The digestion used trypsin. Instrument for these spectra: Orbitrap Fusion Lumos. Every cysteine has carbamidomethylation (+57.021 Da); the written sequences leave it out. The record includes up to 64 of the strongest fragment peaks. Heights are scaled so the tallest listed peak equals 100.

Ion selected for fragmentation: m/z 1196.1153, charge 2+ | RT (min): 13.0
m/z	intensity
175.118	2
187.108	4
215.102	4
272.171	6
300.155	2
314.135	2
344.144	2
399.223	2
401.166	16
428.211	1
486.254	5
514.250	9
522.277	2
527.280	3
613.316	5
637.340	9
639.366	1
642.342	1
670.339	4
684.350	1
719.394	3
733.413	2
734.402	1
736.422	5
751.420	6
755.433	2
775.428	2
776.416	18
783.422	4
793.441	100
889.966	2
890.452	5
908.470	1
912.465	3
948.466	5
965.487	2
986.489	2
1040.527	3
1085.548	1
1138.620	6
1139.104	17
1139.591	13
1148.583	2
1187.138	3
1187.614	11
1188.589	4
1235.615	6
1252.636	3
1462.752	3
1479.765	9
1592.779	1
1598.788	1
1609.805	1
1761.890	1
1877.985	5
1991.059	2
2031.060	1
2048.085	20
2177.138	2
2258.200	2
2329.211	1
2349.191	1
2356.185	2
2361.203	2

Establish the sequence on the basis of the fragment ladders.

Since the precursor at m/z 1196.1153 has charge 2+, its neutral mass is 2390.216 Da.

y series, read from the C-terminus, starting from water plus a proton (19.018):
y1 175.118: +156.100 = R
y2 272.171: +97.053 = P
y(n) 639.366: +367.195 = a gap, left open
y(n) 736.422: +97.056 = P
y(n) 793.441: +57.019 = G
y(n) 908.470: +115.029 = D
y(n) 965.487: +57.017 = G
y(n) 1252.636: +287.149 = a gap that fits M + R (order open)
y(n) 1479.765: +227.129 = a gap that fits A + R, or L/I + N, or Q + V (order open)
y(n) 1877.985: +398.220 = a gap, left open
y(n) 1991.059: +113.074 = L/I
y(n) 2048.085: +57.026 = G
y(n) 2177.138: +129.053 = E
The last y ion falls 214.09 short of MH+, which corresponds to a gap that fits D + V (order open)

b ions, from the N-terminus, starting at a proton (1.007):
b2 215.102: +214.095 = a gap that fits D + V (order open)
b3 344.144: +129.042 = E
b4 401.166: +57.022 = G
b5 514.250: +113.084 = L/I
b6 613.316: +99.066 = V
b7 670.339: +57.023 = G
b8 783.422: +113.083 = L/I
b9 912.465: +129.043 = E
b10 1040.527: +128.062 = Q
b11 1139.591: +99.064 = V
b(n) 1598.788: +459.197 = a gap, left open

So far the sequence reads {214.095}EGLVGLEQV{287.149}GDGP{367.195}PR, with masses in place of the unread parts. L = Leu or Ile.

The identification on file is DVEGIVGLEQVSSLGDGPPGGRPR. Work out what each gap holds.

214.095 = DV (calculated 214.095)
287.149 = SSL (calculated 287.148)
367.195 = PGGR (calculated 367.197)
The whole peptide comes to 2390.219 Da, against 2390.216 measured.

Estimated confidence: firm, 99%
Ions assigned: [(175.12, "y(1)"), (187.11, "a(2)"), (215.10, "b(2)"), (272.17, "y(2)"), (300.16, "internal-EGI"), (344.14, "b(3)"), (399.22, "internal-VEGI"), (401.17, "b(4)"), (428.21, "internal-GLEQ"), (486.25, "a(5)"), (514.25, "b(5)"), (613.32, "b(6)"), (639.37, "y(6)"), (642.34, "a(7)"), (670.34, "b(7)"), (719.39, "y(7)-NH3"), (736.42, "y(7)"), (755.43, "a(8)"), (776.42, "y(8)-NH3"), (783.42, "b(8)"), (793.44, "y(8)"), (889.97, "y(18) 2+"), (890.45, "y(9)-H2O"), (908.47, "y(9)"), (912.47, "b(9)"), (948.47, "y(10)-NH3"), (965.49, "y(10)"), (1040.53, "b(10)"), (1139.59, "b(11)"), (1148.58, "y(12)-NH3"), (1235.62, "y(13)-NH3"), (1252.64, "y(13)"), (1479.77, "y(15)"), (1598.79, "b(16)"), (1761.89, "y(18)-NH3"), (1877.99, "y(19)"), (1991.06, "y(20)"), (2031.06, "y(21)-NH3"), (2048.09, "y(21)"), (2177.14, "y(22)"), (2258.20, "y(23)-H2O")]